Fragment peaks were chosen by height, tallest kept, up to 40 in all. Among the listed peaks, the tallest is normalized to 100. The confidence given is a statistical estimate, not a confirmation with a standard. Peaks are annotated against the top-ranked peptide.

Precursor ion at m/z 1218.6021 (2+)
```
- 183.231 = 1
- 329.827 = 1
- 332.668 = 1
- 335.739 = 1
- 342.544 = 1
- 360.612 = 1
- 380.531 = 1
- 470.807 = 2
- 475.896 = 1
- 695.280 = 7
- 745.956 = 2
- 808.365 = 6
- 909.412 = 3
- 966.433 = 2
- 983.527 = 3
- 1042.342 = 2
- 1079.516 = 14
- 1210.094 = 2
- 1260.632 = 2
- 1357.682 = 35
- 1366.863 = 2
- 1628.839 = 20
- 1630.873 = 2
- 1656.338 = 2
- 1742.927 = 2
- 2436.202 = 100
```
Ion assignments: 983.527 is y9, 1260.632 is y11 +YN, 1357.682 is y12 +P, 1628.839 is y15 +TGL, 695.280 is b6, 808.365 is b7 +L, 909.412 is b8 +T, 966.433 is b9 +G, 1079.516 is b10 +L, 1210.094 is prec-NH3++, 2436.202 is prec
Interpretation: (-17.03)-QMDVTHLTGLPYNPQGQGIVER
Est. probability: 90%
Formula: C106H166N30O34S
Matched intensity: 89%
Bonds covered: 7 of 21
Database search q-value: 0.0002
Observed mass: 2435.190 Da

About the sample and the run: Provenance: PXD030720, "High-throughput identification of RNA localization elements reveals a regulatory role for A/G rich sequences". The origin of the sample is Mus musculus. For digestion, trypsin was used. Source instrument: Q Exactive HF. Processing: isotope clusters collapsed and converted to charge 1; other peaks left as measured.